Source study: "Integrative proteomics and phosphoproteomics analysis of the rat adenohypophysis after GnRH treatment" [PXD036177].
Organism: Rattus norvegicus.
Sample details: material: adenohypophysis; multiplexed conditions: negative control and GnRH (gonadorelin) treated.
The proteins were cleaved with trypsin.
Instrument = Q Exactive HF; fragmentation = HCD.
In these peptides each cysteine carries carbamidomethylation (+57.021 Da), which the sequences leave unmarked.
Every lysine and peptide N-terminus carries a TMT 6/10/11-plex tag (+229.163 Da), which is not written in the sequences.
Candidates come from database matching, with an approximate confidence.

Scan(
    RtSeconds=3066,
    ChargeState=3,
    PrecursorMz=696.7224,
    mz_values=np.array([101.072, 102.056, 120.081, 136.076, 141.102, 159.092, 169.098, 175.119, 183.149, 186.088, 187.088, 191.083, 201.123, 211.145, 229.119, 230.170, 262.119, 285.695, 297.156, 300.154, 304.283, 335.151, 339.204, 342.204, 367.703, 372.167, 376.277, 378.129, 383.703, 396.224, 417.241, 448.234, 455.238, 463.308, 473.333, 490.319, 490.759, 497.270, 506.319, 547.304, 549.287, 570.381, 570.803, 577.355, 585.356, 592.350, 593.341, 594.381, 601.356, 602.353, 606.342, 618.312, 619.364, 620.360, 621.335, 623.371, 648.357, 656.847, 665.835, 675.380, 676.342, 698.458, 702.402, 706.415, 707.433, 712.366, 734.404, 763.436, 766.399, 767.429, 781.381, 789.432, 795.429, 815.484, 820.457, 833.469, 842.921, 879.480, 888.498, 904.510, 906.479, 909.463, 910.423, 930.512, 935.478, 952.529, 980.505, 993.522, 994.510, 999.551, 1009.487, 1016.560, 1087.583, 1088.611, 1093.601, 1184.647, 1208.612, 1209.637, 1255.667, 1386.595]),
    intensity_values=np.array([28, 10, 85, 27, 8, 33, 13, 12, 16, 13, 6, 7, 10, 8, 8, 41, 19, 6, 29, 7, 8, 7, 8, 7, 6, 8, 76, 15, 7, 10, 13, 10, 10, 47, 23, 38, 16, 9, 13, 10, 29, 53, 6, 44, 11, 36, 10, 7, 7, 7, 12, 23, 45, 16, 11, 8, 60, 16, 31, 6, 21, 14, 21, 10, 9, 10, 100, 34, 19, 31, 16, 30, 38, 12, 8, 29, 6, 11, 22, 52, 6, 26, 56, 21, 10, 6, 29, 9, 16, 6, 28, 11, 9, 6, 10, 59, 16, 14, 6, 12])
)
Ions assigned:
  734.404 b5
  120.081 F immonium
  1184.647 y10
  904.510 b7
  230.170 whole tag
  789.432 y6
  833.469 b6
  297.156 PAQ internal
  101.072 Q immonium
  888.498 y7
  676.342 y5
  606.342 b4
  175.119 y1
  1016.560 y8
  396.224 QVAP internal
  547.304 y4
  102.056 E immonium
  448.234 y3
  1087.583 y9
  339.204 VAPA internal
  335.151 y2
  342.204 VLE internal
  1255.667 y11
Proposed peptides:
#1 AFTGQVAPAQVLEVLCR, near certain, 99%
PTMs: only the fixed ones; Elemental formula: C90[13C]4H155N24[15N]O26S; Explained intensity: 30%; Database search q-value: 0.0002; From protein: Hydroxyacylglutathione hydrolase-like (Haghl, A0ABK0L628); Protein positions: 261-277; Order not shown by the fragments: A1-G4
Probable second peptide in the scan: GFDVFNALDLM[Oxidation]ENK (3+), giving y1 376.277, y2 490.319, b3 549.287, y3 619.364, b4 648.357, y4 766.399, b5 795.429, y5 879.480, b6 909.463, b7 980.505, y6 994.510, b9 1208.612